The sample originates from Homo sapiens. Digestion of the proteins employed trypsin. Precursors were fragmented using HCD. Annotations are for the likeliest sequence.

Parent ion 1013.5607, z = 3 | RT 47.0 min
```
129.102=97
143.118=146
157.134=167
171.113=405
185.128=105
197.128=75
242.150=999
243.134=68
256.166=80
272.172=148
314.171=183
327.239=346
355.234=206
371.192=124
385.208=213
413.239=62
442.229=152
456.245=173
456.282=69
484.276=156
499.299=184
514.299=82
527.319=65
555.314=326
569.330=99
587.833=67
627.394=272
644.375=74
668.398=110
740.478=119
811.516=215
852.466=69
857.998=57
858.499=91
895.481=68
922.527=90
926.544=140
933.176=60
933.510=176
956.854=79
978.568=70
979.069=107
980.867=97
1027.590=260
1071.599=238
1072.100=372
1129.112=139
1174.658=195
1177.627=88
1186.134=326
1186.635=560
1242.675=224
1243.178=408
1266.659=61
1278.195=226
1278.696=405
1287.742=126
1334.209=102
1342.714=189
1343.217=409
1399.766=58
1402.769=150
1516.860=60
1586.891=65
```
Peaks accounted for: y2 (272.172) | y4 (499.299) | y5 (627.394) | y6 (740.478) | y7 (811.516) | y8 (926.544) | y9 (1027.590) | y9(2+) (514.299) | y10 (1174.658) | y10(2+) (587.833) | y11 (1287.742) | y11(2+) (644.375) | y12 (1402.769) | y14 (1586.891) | y15(2+) (857.998) | y17(2+) (978.568) | y19(2+) (1071.599) | y20(2+) (1129.112) | y21(2+) (1186.134) | y22(2+) (1242.675) | y23(2+) (1278.195) | y24(2+) (1342.714) | y25(3+) (933.176) | y26(3+) (956.854) | b2 (171.113) | b3 (242.150) | b4 (355.234) | b5 (484.276) | b6 (555.314) | b7 (668.398) | y21-NH3(2+) (1177.627) | y24-NH3(2+) (1334.209) | a2 (143.118) | a4 (327.239) | a5 (456.282) | a6 (527.319) | int(AI-CO) (157.134) | int(AI) (185.128) | int(IE) (243.134) | int(AAI) (256.166) | int(AIE) (314.171) | int(ELQ) (371.192) | int(AAIE) (385.208) | int(AIDL) (413.239) | y15(2+) 13C (858.499) | y25(3+) 13C (933.510) | y17(2+) 13C (979.069) | y19(2+) 13C (1072.100) | y21(2+) 13C (1186.635) | y22(2+) 13C (1243.178) | y23(2+) 13C (1278.696) | y24(2+) 13C (1343.217)
What it could be:
1. VAAIEALNDGELQKAIDLFTDAIKLNPR | 99%
Modified residues: none
Explained intensity: 90%
Observed mass: 3037.660 Da
Stretches of unproven order: V1-A2, G10-E11, L12-Q13, A15-I16, L25-N26, P27-R28